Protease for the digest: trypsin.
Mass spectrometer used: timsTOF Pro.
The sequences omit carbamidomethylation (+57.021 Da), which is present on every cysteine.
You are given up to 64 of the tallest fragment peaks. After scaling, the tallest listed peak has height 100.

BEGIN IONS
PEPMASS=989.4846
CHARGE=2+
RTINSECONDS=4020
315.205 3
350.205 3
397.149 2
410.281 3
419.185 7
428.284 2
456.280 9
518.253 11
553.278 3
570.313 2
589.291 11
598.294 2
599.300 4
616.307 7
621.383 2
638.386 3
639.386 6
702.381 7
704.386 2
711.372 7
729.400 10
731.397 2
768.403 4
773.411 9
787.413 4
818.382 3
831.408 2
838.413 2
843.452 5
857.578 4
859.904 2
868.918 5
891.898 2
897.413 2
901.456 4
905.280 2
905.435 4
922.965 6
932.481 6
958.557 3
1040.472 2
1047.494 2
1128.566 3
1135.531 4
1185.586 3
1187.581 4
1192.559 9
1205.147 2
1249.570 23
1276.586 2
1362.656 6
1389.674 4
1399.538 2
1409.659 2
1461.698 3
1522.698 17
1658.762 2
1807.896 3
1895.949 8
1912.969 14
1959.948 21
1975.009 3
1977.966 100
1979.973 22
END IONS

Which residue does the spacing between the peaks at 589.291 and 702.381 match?
The residue mass of leucine or isoleucine (L/I) is 113.084, which matches the gap of 113.090.

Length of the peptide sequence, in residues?
The peptide has 20 residues.

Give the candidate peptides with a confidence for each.
  GLATLCIGGGM[Oxidation]GTALAVERD | confident

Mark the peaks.
419.185 = y3, 518.253 = y4, 589.291 = y5, 702.381 = y6, 773.411 = y7, 1135.531 = y11, 1192.559 = y12, 1249.570 = y13, 1362.656 = y14, 1522.698 = y15, 818.382 = y16^2, 868.918 = y17^2, 1807.896 = y18, 456.280 = b5, 616.307 = b6, 729.400 = b7, 843.452 = b9, 1047.494 = b11, 1276.586 = b14, 1389.674 = b15, 922.965 = b19^2, 1128.566 = y12-CH4SO, 1185.586 = y13-CH4SO, 859.904 = y17-H2O^2, 598.294 = b6-H2O, 711.372 = b7-H2O, 768.403 = b8-H2O, 428.284 = a5, 1977.966 = parent

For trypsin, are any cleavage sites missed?
Total missed: 1 (after R19).